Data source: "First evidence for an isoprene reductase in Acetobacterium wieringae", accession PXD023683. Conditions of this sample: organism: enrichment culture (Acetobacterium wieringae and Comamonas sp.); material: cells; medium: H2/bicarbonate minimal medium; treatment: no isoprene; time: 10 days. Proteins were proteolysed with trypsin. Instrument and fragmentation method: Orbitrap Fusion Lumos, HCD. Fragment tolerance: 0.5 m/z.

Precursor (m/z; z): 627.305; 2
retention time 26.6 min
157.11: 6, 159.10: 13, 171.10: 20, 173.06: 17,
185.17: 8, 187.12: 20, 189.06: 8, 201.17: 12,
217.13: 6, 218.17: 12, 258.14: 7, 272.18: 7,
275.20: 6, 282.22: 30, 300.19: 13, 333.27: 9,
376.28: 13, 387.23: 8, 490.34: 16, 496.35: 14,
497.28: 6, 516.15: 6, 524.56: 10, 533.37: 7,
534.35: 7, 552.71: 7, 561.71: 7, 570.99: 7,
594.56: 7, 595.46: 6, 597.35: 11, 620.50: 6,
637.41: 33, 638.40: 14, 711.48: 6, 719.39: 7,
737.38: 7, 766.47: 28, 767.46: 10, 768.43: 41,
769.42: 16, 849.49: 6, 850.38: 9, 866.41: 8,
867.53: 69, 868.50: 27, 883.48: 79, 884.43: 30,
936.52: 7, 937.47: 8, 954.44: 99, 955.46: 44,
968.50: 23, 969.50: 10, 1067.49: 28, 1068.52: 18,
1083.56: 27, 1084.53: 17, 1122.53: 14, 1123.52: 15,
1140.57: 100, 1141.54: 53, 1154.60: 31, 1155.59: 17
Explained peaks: y2+ +AK at 218.17; y3+ +D at 333.27; y4+ +Y at 496.35; y5+ +T at 597.35; y6+ +N at 711.48; y7+ +G at 768.43; y8+ +D at 883.48; y9+ +A at 954.44; y10+ +L at 1067.49; y11+ +S at 1154.60; b2+ +VS at 187.12; b3+ +L at 300.19; y2-NH3+ at 201.17; y8-NH3+ at 866.41; y9-H2O+ at 936.52; y9-NH3+ at 937.47; b3-H2O+ at 282.22; a2+ at 159.10; a3+ at 272.18; y4+ isotope at 497.28; y7+ isotope at 769.42; y8+ isotope at 884.43; y9+ isotope at 955.46; y10+ isotope at 1068.52; y11+ isotope at 1155.59
Rank 1: VSLADGNTYDAK
Confidence: 99%
Chemical formula: C53H84N14O21 | Theoretical neutral mass: 1252.5935 Da | Bonds covered: 10 of 11 | Stretches of unproven order: A11-K12